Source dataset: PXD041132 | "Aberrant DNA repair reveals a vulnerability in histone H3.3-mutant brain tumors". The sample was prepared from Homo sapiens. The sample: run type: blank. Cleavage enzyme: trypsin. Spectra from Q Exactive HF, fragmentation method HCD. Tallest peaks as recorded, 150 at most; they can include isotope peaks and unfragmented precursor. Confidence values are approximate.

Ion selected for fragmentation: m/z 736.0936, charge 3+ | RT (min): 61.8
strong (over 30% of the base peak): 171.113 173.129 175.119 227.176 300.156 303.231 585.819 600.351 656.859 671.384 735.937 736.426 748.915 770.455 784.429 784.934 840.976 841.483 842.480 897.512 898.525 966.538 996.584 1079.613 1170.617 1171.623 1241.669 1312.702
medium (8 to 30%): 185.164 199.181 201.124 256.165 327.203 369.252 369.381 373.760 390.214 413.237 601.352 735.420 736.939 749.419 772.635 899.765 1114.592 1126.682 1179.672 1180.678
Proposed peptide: VAELLLAK(prop)AAGPELRVEGWK (90%)
Modified residues: propionylation on K8; Formula: C102H168N26O28; Theoretical neutral mass: 2205.2521 Da; Share of listed intensity explained: 45%; Bond coverage: 10 of 19; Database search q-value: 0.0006; Protein match: Queuosine 5'-phosphate N-glycosylase/hydrolase (QNG1, Q5T6V5); Location: 31-50; Neutral mass: 2205.259 Da; Residues whose order the peaks leave open: V1-A2, G11-E17, G18-K20
Identified fragments:
390.214	y3
1170.617	y10
585.819	y10 2+
1241.669	y11
1312.702	y12
656.859	y12 2+
748.915	y13 2+
784.429	y14 2+
840.976	y15 2+
897.512	y16 2+
171.113	b2
300.156	b3
413.237	b4
327.203	int. AK(prop)A
369.252	int. LAK(prop)
749.419	y13 2+ 13C
784.934	y14 2+ 13C
841.483	y15 2+ 13C
1171.623	y10 13C